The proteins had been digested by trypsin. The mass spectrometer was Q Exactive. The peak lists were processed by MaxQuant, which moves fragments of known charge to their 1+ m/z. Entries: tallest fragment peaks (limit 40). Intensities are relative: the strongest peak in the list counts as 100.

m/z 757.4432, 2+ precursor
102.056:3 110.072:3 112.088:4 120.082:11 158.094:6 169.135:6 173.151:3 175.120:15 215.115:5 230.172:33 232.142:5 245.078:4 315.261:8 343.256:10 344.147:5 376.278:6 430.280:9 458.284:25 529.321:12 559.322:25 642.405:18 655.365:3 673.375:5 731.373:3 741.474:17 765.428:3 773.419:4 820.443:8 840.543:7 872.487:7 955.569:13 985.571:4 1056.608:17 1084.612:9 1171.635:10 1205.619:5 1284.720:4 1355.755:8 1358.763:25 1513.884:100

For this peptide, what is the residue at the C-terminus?
Arginine (R).

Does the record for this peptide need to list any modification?
Yes: a TMT 6/10/11-plex tag on the N-terminus.

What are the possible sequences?
[+229.1629]-LDAIVVDEVVGR (prob. 0.99)

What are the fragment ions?
102.06	imm(E)
112.09	imm(R-NH3)
158.09	y1-NH3+
175.12	y1+
215.12	y2-NH3+
230.17	tag ion
232.14	y2+
245.08	int DE
315.26	a1+
343.26	b1+
344.15	int VDE
430.28	y4+
458.28	b2+
529.32	b3+
559.32	y5+
642.41	b4+
741.47	b5+
773.42	y7+
840.54	b6+
872.49	y8+
955.57	b7+
985.57	y9+
1056.61	y10+
1084.61	b8+
1171.64	y11+
1513.88	precursor+

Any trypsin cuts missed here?
No site was missed.

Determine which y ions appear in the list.
y1, y2, y4, y5, y7, y8, y9, y10 and y11.

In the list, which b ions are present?
b1, b2, b3, b4, b5, b6, b7 and b8.